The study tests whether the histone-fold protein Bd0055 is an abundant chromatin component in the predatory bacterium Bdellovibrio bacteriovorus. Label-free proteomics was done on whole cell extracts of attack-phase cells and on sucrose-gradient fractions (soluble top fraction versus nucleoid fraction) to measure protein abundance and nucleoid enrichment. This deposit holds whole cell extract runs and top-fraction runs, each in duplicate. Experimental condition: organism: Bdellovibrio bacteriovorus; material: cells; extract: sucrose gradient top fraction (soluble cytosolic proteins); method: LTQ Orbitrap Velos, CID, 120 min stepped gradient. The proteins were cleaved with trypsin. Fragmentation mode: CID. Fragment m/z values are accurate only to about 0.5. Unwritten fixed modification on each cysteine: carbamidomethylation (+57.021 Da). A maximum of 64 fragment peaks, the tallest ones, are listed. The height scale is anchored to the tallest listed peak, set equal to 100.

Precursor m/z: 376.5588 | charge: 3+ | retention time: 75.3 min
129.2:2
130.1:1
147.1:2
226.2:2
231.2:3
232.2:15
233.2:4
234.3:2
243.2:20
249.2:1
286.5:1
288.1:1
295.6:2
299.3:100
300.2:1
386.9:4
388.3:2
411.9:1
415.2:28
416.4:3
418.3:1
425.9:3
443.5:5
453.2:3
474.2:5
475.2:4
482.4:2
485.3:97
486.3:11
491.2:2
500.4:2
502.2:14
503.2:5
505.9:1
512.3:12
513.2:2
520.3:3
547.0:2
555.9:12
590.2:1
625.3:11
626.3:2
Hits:
1. EFRPLPQLK (99%)
Calculated monoisotopic mass: 1126.6499 Da
Mass error: +4.2 ppm
Explained intensity: 72%
Cleavages seen: 2 of 8
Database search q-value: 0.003
Protein: Thymidylate synthase (thyA, Q6MID2)
Organism: Bdellovibrio bacteriovorus
Precursor neutral mass: 1126.655 Da
Peak labels: y4 (485.3); y5++ (299.3); b3-H2O (415.2); b4-H2O (512.3); b5-H2O (625.3); b8-H2O++ (482.4); y4++ or y2-NH3 (243.2); b3-H2O 13C (416.4); y4 13C (486.3); b4-H2O 13C (513.2)